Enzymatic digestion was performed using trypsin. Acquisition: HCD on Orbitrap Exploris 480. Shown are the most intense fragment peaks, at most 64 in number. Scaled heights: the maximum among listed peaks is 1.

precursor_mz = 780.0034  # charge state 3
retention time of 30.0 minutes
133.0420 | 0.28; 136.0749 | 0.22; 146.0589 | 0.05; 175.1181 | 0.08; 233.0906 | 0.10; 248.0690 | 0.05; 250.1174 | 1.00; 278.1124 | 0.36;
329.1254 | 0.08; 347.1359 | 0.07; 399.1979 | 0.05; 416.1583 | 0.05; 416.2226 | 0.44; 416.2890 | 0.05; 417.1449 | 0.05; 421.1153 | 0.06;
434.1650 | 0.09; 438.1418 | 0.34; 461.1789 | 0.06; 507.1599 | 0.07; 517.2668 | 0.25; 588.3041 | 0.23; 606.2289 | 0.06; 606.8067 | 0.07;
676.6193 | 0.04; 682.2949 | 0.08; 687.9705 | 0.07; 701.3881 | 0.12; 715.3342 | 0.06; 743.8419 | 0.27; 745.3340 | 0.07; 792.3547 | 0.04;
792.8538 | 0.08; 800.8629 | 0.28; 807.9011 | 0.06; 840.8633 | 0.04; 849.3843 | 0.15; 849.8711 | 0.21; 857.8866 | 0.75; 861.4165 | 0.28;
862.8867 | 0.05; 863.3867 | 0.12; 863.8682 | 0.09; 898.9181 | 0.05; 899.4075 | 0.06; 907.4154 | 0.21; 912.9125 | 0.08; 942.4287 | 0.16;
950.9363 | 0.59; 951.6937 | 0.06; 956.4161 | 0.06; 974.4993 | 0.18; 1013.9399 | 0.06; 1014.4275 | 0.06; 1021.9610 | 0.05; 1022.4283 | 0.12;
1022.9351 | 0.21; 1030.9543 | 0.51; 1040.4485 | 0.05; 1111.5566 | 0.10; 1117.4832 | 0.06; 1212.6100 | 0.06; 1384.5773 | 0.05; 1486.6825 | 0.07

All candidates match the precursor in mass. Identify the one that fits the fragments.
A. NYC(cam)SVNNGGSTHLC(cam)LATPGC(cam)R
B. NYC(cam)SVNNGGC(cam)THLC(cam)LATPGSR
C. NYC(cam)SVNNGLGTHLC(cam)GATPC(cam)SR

Answer: B (NYC(cam)SVNNGGC(cam)THLC(cam)LATPGSR).

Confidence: 99%
Marked peaks: 175.1181 y1 +R, 416.2226 y4 +PGS, 517.2668 y5 +T, 588.3041 y6 +A, 701.3881 y7 +L, 861.4165 y8 +C(cam), 974.4993 y9 +L, 1111.5566 y10 +H, 1212.6100 y11 +T, 606.8067 y11^2, 715.3342 y13^2 +GC(cam), 1486.6825 y14 +G, 743.8419 y14^2, 800.8629 y15^2 +N, 857.8866 y16^2 +N, 907.4154 y17^2 +V, 950.9363 y18^2 +S, 1030.9543 y19^2 +C(cam), 278.1124 b2 +NY, 438.1418 b3 +C(cam), 399.1979 y4-17, 792.3547 y15-17^2, 849.3843 y16-17^2, 898.9181 y17-17^2, 942.4287 y18-17^2, 1022.4283 y19-17^2, 421.1153 b3-17, 507.1599 b4-18, 606.2289 b5-18, 250.1174 a2, 248.0690 internal-C(cam)S, 329.1254 internal-C(cam)SV-18, 347.1359 internal-C(cam)SV, 461.1789 internal-C(cam)SVN, 133.0420 Imm-C(cam), 136.0749 Imm-Y, 1022.9351 y19-17^2 M+1